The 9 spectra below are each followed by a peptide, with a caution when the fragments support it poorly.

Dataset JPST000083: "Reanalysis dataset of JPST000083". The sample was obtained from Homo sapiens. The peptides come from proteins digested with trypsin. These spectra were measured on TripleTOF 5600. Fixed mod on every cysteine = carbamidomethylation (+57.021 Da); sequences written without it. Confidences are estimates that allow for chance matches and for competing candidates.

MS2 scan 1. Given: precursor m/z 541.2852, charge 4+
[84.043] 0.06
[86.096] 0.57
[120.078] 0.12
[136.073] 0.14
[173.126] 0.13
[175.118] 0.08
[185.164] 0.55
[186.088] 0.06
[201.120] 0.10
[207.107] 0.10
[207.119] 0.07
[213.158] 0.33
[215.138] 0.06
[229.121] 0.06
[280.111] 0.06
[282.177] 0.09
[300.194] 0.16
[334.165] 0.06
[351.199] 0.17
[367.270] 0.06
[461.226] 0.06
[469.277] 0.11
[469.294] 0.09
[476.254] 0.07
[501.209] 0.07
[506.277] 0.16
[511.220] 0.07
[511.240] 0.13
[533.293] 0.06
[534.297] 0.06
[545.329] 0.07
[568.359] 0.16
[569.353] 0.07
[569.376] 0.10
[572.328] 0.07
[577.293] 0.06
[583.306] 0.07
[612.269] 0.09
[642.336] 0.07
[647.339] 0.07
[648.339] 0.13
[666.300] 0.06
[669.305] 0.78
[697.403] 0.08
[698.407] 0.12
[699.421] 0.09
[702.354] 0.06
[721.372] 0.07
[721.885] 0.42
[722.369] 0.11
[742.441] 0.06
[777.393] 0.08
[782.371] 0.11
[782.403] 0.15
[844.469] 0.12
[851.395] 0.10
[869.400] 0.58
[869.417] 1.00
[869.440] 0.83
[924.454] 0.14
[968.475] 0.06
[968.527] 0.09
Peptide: no confident match

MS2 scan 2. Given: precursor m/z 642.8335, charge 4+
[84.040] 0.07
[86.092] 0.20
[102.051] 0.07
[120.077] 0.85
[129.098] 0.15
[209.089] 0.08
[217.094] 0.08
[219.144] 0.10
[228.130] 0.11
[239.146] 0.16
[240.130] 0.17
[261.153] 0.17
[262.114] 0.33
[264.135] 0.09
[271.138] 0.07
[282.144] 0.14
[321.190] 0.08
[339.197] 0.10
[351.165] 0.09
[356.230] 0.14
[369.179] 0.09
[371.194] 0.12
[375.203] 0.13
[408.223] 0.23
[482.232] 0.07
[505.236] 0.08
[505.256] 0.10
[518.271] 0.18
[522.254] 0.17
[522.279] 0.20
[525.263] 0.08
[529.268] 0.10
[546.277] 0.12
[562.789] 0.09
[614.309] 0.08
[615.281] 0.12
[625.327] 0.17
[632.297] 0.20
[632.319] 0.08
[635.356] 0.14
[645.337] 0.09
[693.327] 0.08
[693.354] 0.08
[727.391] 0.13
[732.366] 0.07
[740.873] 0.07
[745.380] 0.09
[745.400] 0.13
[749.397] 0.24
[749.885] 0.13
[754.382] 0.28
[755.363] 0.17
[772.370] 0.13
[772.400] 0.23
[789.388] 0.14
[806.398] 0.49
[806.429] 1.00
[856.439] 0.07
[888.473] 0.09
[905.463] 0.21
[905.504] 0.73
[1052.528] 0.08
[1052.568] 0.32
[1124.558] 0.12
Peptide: QKVEGTEPTTAFNLFVGNLNFNK
Est. probability: 90%
Order not fixed by the main ion series: Q1-V3, E4-E7, P8-L14, F15-V16, L19-N20, N22-K23
Annotation:
[84.040] 0.07 = none
[86.092] 0.20 = none
[102.051] 0.07 = none
[120.077] 0.85 = b2-H2O++
[129.098] 0.15 = none
[209.089] 0.08 = none
[217.094] 0.08 = none
[219.144] 0.10 = none
[228.130] 0.11 = none
[239.146] 0.16 = b2-H2O
[240.130] 0.17 = b2-NH3
[261.153] 0.17 = y2
[262.114] 0.33 = none
[264.135] 0.09 = none
[271.138] 0.07 = none
[282.144] 0.14 = none
[321.190] 0.08 = none
[339.197] 0.10 = b3-NH3
[351.165] 0.09 = none
[356.230] 0.14 = b3
[369.179] 0.09 = none
[371.194] 0.12 = internal-PTTA
[375.203] 0.13 = y6++
[408.223] 0.23 = y3
[482.232] 0.07 = none
[505.236] 0.08 = y4-NH3
[505.256] 0.10 = none
[518.271] 0.18 = y9-NH3++
[522.254] 0.17 = none
[522.279] 0.20 = none
[525.263] 0.08 = b5-NH3
[529.268] 0.10 = none
[546.277] 0.12 = none
[562.789] 0.09 = b11-H2O++
[614.309] 0.08 = none
[615.281] 0.12 = none
[625.327] 0.17 = b6-H2O
[632.297] 0.20 = none
[632.319] 0.08 = none
[635.356] 0.14 = y5
[645.337] 0.09 = none
[693.327] 0.08 = b13-H2O++
[693.354] 0.08 = none
[727.391] 0.13 = none
[732.366] 0.07 = y6-NH3
[740.873] 0.07 = y13-NH3++
[745.380] 0.09 = none
[745.400] 0.13 = none
[749.397] 0.24 = y6
[749.885] 0.13 = b14-H2O++
[754.382] 0.28 = b7-H2O
[755.363] 0.17 = b7-NH3
[772.370] 0.13 = b7
[772.400] 0.23 = none
[789.388] 0.14 = y7-NH3
[806.398] 0.49 = none
[806.429] 1.00 = y7
[856.439] 0.07 = none
[888.473] 0.09 = y8-NH3
[905.463] 0.21 = none
[905.504] 0.73 = none
[1052.528] 0.08 = none
[1052.568] 0.32 = y9
[1124.558] 0.12 = b11-H2O

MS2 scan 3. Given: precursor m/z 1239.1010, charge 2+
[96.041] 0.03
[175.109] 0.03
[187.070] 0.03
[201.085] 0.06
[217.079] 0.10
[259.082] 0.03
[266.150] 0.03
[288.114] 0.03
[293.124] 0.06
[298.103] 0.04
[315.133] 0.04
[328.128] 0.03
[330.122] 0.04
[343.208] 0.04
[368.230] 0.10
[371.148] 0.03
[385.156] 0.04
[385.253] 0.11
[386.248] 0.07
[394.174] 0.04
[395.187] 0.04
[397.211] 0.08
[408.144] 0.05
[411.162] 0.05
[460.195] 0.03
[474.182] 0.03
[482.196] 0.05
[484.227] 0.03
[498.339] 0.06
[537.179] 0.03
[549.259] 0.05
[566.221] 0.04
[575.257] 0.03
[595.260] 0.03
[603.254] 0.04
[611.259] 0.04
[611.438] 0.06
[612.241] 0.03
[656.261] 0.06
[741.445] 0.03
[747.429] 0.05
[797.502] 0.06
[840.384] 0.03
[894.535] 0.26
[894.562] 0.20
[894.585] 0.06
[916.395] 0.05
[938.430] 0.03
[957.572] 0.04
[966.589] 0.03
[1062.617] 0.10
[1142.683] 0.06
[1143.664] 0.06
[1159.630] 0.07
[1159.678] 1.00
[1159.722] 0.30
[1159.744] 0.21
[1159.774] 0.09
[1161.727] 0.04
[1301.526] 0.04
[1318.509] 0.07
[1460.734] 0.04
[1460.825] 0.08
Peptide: SEAEEGAGNATGEDPPAPGELLPLR
Est. probability: 90%
Order not fixed by the main ion series: S1-E2, E4-D14, P16-A17, G19-L21, P23-R25
Annotation:
[96.041] 0.03 = none
[175.109] 0.03 = none
[187.070] 0.03 = internal-EG
[201.085] 0.06 = internal-EA
[217.079] 0.10 = b2
[259.082] 0.03 = none
[266.150] 0.03 = internal-PPA
[288.114] 0.03 = b3
[293.124] 0.06 = none
[298.103] 0.04 = none
[315.133] 0.04 = none
[328.128] 0.03 = none
[330.122] 0.04 = none
[343.208] 0.04 = none
[368.230] 0.10 = y3-NH3
[371.148] 0.03 = none
[385.156] 0.04 = none
[385.253] 0.11 = y3
[386.248] 0.07 = none
[394.174] 0.04 = none
[395.187] 0.04 = none
[397.211] 0.08 = none
[408.144] 0.05 = none
[411.162] 0.05 = none
[460.195] 0.03 = none
[474.182] 0.03 = none
[482.196] 0.05 = none
[484.227] 0.03 = none
[498.339] 0.06 = y4
[537.179] 0.03 = none
[549.259] 0.05 = none
[566.221] 0.04 = none
[575.257] 0.03 = none
[595.260] 0.03 = none
[603.254] 0.04 = none
[611.259] 0.04 = none
[611.438] 0.06 = none
[612.241] 0.03 = none
[656.261] 0.06 = b7-H2O
[741.445] 0.03 = none
[747.429] 0.05 = none
[797.502] 0.06 = y7
[840.384] 0.03 = none
[894.535] 0.26 = y8
[894.562] 0.20 = none
[894.585] 0.06 = none
[916.395] 0.05 = none
[938.430] 0.03 = none
[957.572] 0.04 = none
[966.589] 0.03 = none
[1062.617] 0.10 = y10
[1142.683] 0.06 = none
[1143.664] 0.06 = none
[1159.630] 0.07 = none
[1159.678] 1.00 = y11
[1159.722] 0.30 = none
[1159.744] 0.21 = none
[1159.774] 0.09 = none
[1161.727] 0.04 = none
[1301.526] 0.04 = none
[1318.509] 0.07 = b14
[1460.734] 0.04 = none
[1460.825] 0.08 = none

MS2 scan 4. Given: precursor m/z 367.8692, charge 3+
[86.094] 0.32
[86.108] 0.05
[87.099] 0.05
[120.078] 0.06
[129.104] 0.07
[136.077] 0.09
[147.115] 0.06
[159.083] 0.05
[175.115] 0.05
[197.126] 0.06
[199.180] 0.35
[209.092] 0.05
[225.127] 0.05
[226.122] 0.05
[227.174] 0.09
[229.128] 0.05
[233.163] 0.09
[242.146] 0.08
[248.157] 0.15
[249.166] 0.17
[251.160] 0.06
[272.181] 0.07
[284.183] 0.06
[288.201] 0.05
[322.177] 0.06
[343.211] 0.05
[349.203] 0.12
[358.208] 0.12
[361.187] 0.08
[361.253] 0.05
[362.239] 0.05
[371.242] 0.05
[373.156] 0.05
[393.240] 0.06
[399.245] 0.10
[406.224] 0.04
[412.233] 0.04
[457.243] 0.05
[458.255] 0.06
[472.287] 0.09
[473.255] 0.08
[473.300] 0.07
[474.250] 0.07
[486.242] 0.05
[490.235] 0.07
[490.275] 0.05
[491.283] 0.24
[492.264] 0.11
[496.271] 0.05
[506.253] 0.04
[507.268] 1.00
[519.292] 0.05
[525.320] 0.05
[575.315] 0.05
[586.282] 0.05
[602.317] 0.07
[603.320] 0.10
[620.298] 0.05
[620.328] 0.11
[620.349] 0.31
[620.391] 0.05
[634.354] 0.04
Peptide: no confident match

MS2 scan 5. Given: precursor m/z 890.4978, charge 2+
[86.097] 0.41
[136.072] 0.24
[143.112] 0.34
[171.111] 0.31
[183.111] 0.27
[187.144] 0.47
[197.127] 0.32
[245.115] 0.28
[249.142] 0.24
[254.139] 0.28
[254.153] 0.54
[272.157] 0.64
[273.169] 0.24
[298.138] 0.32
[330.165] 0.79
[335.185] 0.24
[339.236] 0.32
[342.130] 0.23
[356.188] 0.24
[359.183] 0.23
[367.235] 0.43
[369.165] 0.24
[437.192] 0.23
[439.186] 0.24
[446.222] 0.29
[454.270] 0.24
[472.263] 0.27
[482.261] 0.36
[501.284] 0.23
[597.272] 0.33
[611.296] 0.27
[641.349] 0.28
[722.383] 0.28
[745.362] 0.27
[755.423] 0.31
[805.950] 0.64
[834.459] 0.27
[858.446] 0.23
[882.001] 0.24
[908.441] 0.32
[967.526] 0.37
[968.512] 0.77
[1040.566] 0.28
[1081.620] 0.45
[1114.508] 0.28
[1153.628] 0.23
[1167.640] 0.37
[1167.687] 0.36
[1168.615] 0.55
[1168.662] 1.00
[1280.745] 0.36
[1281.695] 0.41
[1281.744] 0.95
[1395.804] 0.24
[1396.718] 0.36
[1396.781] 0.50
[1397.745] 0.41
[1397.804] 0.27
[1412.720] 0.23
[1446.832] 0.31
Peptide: unidentified

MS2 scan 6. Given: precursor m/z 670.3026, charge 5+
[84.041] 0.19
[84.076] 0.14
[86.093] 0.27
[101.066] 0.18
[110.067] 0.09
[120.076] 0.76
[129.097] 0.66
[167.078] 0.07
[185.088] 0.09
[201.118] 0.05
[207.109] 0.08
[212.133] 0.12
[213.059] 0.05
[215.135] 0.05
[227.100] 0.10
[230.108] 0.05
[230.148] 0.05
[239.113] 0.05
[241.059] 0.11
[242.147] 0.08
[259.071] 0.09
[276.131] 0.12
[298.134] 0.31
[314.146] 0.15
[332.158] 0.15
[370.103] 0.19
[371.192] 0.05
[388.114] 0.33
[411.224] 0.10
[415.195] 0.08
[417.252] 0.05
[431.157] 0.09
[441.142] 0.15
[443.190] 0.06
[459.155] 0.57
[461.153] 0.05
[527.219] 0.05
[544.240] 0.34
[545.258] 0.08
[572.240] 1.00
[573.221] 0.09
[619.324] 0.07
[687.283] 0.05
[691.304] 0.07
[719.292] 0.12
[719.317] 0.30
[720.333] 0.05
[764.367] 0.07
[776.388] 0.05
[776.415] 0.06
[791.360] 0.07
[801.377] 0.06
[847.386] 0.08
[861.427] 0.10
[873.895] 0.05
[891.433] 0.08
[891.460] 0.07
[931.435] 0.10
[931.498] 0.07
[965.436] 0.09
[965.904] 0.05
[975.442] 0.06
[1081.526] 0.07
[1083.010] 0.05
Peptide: none found

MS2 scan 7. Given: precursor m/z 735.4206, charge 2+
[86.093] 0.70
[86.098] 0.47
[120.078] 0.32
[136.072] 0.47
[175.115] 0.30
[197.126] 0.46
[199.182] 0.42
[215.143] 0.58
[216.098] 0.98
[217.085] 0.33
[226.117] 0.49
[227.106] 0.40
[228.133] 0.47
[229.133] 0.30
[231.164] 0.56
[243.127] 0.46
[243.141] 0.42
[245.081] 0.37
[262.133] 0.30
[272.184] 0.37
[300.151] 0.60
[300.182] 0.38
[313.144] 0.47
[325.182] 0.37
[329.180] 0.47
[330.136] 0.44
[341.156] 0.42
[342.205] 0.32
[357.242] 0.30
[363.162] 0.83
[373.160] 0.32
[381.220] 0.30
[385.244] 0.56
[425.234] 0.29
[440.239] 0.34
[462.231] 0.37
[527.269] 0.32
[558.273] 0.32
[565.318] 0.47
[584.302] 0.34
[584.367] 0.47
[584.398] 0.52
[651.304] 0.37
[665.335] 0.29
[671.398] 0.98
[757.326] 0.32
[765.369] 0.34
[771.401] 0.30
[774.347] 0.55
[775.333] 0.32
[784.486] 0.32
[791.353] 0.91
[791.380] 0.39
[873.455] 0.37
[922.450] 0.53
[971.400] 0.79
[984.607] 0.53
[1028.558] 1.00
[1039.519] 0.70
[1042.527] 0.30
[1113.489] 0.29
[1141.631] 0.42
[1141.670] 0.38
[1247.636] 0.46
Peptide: TNLLDELPQSVLK
Est. probability: 55%
Alternative assignments: something unlisted, 45%
Annotation:
[86.093] 0.70 = none
[86.098] 0.47 = L/I immonium
[120.078] 0.32 = none
[136.072] 0.47 = none
[175.115] 0.30 = none
[197.126] 0.46 = none
[199.182] 0.42 = none
[215.143] 0.58 = none
[216.098] 0.98 = b2
[217.085] 0.33 = none
[226.117] 0.49 = none
[227.106] 0.40 = none
[228.133] 0.47 = none
[229.133] 0.30 = none
[231.164] 0.56 = none
[243.127] 0.46 = none
[243.141] 0.42 = none
[245.081] 0.37 = none
[262.133] 0.30 = none
[272.184] 0.37 = none
[300.151] 0.60 = none
[300.182] 0.38 = none
[313.144] 0.47 = none
[325.182] 0.37 = none
[329.180] 0.47 = b3
[330.136] 0.44 = none
[341.156] 0.42 = none
[342.205] 0.32 = none
[357.242] 0.30 = none
[363.162] 0.83 = none
[373.160] 0.32 = none
[381.220] 0.30 = none
[385.244] 0.56 = none
[425.234] 0.29 = b4-NH3
[440.239] 0.34 = none
[462.231] 0.37 = none
[527.269] 0.32 = none
[558.273] 0.32 = none
[565.318] 0.47 = none
[584.302] 0.34 = none
[584.367] 0.47 = none
[584.398] 0.52 = none
[651.304] 0.37 = none
[665.335] 0.29 = none
[671.398] 0.98 = y6
[757.326] 0.32 = none
[765.369] 0.34 = none
[771.401] 0.30 = none
[774.347] 0.55 = none
[775.333] 0.32 = none
[784.486] 0.32 = y7
[791.353] 0.91 = none
[791.380] 0.39 = none
[873.455] 0.37 = none
[922.450] 0.53 = none
[971.400] 0.79 = none
[984.607] 0.53 = none
[1028.558] 1.00 = y9
[1039.519] 0.70 = none
[1042.527] 0.30 = none
[1113.489] 0.29 = none
[1141.631] 0.42 = y10
[1141.670] 0.38 = none
[1247.636] 0.46 = none

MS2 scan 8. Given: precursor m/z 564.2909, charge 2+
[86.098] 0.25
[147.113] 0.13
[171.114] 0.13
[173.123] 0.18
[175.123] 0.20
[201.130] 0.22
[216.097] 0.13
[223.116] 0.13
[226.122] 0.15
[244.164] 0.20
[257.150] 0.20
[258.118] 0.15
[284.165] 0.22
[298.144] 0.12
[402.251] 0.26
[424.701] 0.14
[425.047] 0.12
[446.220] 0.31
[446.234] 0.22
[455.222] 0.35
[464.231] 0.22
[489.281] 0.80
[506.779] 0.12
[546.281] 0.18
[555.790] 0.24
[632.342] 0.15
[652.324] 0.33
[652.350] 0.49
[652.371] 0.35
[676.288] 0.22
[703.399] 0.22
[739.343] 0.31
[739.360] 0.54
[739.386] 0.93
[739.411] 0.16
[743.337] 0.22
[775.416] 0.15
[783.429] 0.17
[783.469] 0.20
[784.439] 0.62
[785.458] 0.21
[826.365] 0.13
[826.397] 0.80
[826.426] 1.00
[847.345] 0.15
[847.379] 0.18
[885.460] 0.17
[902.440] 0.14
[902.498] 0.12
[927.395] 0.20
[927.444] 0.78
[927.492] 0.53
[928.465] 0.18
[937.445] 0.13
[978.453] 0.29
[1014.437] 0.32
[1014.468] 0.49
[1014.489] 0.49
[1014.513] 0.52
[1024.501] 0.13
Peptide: LSTSSYSQVR
Est. probability: 99%
Order not fixed by the main ion series: Q8-V9
Annotation:
[86.098] 0.25 = L/I immonium
[147.113] 0.13 = none
[171.114] 0.13 = none
[173.123] 0.18 = none
[175.123] 0.20 = y1
[201.130] 0.22 = none
[216.097] 0.13 = none
[223.116] 0.13 = none
[226.122] 0.15 = none
[244.164] 0.20 = none
[257.150] 0.20 = none
[258.118] 0.15 = none
[284.165] 0.22 = b3-H2O
[298.144] 0.12 = none
[402.251] 0.26 = y3
[424.701] 0.14 = none
[425.047] 0.12 = none
[446.220] 0.31 = none
[446.234] 0.22 = none
[455.222] 0.35 = y8-H2O++
[464.231] 0.22 = y8++
[489.281] 0.80 = y4
[506.779] 0.12 = none
[546.281] 0.18 = none
[555.790] 0.24 = none
[632.342] 0.15 = none
[652.324] 0.33 = none
[652.350] 0.49 = y5
[652.371] 0.35 = none
[676.288] 0.22 = none
[703.399] 0.22 = none
[739.343] 0.31 = none
[739.360] 0.54 = none
[739.386] 0.93 = y6
[739.411] 0.16 = none
[743.337] 0.22 = none
[775.416] 0.15 = none
[783.429] 0.17 = none
[783.469] 0.20 = none
[784.439] 0.62 = none
[785.458] 0.21 = none
[826.365] 0.13 = none
[826.397] 0.80 = y7
[826.426] 1.00 = none
[847.345] 0.15 = none
[847.379] 0.18 = none
[885.460] 0.17 = none
[902.440] 0.14 = none
[902.498] 0.12 = none
[927.395] 0.20 = none
[927.444] 0.78 = y8
[927.492] 0.53 = none
[928.465] 0.18 = none
[937.445] 0.13 = none
[978.453] 0.29 = none
[1014.437] 0.32 = none
[1014.468] 0.49 = none
[1014.489] 0.49 = y9
[1014.513] 0.52 = none
[1024.501] 0.13 = none

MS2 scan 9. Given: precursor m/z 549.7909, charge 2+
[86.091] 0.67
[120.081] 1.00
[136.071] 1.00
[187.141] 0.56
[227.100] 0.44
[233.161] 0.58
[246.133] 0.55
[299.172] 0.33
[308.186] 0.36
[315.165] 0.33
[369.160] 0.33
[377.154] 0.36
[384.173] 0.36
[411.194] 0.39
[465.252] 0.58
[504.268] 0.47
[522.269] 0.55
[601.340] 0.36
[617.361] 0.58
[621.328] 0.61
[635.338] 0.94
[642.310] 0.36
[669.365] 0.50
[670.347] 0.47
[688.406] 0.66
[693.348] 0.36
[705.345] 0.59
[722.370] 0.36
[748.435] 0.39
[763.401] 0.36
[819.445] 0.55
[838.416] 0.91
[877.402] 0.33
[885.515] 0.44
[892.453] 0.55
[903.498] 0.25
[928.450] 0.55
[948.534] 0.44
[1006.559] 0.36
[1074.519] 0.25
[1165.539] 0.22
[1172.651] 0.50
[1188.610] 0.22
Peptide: none found